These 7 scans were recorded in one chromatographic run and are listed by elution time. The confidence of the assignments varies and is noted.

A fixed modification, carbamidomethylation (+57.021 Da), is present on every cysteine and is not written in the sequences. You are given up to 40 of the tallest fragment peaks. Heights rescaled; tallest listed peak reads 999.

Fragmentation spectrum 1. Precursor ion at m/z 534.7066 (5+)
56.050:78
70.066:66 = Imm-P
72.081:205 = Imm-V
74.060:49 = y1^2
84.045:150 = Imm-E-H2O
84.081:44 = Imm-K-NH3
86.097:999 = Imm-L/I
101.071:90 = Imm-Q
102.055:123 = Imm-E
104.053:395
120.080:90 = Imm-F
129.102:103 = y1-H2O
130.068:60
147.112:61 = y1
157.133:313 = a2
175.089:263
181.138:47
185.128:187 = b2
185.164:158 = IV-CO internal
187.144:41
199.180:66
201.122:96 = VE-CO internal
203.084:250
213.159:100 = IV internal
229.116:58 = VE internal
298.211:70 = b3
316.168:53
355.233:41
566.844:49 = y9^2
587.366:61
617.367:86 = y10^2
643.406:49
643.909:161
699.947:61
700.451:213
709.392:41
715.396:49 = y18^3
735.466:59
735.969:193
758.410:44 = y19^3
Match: ALIVEPSRELAEQTLNNIKQFKK (90%)
Chemical formula: C119H201N33O36; Measured neutral mass: 2668.497 Da

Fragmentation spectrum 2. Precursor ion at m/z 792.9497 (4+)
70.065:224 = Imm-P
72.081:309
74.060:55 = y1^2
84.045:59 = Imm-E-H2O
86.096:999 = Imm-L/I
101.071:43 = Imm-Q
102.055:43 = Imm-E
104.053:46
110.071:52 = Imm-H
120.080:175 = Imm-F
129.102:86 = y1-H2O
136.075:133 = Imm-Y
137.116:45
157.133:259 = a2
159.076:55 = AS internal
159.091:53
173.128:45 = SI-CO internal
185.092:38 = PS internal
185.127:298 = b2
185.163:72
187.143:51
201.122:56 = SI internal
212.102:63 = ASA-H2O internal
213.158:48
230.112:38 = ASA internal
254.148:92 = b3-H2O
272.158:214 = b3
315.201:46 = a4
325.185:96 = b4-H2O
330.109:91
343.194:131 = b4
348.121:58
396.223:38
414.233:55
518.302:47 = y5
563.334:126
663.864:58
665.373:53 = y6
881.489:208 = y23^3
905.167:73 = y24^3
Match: LASALAPSIYEHEDIKKGILLQLFGGTRK (90%)
Chemical formula: C145H238N38O41; Measured neutral mass: 3167.770 Da

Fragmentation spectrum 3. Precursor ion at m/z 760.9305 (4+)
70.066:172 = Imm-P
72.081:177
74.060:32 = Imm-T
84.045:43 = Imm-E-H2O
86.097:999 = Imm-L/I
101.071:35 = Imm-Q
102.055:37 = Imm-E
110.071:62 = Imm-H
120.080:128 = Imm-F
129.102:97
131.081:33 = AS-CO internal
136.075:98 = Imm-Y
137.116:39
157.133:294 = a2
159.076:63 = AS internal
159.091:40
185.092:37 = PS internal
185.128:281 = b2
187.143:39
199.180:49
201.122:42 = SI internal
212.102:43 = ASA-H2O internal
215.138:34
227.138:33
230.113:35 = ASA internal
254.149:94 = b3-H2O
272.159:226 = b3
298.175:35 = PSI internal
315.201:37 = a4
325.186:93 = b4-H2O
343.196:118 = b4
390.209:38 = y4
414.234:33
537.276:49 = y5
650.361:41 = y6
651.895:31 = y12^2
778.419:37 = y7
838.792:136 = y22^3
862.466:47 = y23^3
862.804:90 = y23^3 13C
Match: LASALAPSIYEHEDIKKGILLQLFGGTR (90%)
Chemical formula: C139H226N36O40; Measured neutral mass: 3039.693 Da

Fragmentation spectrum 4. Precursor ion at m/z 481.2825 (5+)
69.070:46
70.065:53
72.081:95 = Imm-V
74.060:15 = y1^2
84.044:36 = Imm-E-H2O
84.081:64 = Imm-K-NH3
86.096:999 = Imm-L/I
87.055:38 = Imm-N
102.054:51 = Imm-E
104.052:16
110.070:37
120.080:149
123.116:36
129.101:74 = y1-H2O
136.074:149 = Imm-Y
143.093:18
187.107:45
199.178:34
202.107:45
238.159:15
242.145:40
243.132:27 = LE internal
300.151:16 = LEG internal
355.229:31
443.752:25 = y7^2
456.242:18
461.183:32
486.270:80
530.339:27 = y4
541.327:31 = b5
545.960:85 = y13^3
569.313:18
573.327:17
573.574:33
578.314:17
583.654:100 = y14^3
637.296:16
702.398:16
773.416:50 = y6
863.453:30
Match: IKLEGIITRVETYLNENLRK (90%)
Chemical formula: C107H184N30O32; Measured neutral mass: 2401.376 Da

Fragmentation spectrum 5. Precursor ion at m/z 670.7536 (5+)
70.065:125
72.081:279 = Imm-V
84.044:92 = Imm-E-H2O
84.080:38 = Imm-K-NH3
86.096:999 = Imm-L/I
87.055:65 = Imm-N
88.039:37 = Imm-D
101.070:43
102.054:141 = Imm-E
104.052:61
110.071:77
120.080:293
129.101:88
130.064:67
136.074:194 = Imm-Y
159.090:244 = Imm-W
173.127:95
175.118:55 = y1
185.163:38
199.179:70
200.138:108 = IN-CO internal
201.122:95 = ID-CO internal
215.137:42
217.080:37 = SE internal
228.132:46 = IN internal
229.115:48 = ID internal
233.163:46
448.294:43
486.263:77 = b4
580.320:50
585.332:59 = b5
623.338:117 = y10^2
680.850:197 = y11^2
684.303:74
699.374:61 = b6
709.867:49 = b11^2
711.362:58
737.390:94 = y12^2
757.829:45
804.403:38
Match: RSELVNWYLKEIESEIDSEEELINKKR (90%)
Chemical formula: C147H237N39O50; Measured neutral mass: 3348.732 Da

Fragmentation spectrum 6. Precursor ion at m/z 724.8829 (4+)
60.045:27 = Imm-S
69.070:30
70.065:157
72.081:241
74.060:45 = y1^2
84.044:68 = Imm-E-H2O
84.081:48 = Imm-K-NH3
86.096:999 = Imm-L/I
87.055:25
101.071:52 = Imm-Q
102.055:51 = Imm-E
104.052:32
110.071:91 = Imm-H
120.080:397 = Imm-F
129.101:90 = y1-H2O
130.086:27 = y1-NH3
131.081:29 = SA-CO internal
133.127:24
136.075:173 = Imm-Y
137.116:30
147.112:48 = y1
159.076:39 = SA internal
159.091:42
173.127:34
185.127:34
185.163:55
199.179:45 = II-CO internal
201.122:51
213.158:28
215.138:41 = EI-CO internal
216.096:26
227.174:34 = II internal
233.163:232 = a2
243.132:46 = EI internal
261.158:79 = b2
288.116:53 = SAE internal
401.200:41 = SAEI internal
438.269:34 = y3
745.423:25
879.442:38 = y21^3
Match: IFSAEIIYHLFDAFTKYRQDYKK (60%); or another sequence or form (40%)
Measured neutral mass: 2895.502 Da

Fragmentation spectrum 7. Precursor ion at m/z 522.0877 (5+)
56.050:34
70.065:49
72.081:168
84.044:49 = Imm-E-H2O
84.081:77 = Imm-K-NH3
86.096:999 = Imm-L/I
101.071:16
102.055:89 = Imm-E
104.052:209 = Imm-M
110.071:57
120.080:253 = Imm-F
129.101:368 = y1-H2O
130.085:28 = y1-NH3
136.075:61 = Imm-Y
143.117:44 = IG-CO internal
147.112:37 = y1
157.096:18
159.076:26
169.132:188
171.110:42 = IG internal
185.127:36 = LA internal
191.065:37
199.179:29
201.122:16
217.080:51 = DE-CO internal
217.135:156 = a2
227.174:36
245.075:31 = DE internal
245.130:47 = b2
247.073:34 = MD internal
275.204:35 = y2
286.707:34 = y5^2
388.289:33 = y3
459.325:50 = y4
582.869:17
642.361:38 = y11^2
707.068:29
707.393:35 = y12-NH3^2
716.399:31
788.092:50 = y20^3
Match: LMDEFKIGELFSKFYGELALKK (90%)
Chemical formula: C124H192N26O33S; Measured neutral mass: 2605.402 Da

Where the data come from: Organism: Homo sapiens. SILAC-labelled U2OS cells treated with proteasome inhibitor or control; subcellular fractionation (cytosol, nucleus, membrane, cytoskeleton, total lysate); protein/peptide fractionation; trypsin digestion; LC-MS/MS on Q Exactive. The sample: strain: U2OS; material: cells; method: SILAC labelling, Q Exactive. Digestion protease: trypsin. Fragmentation type: HCD.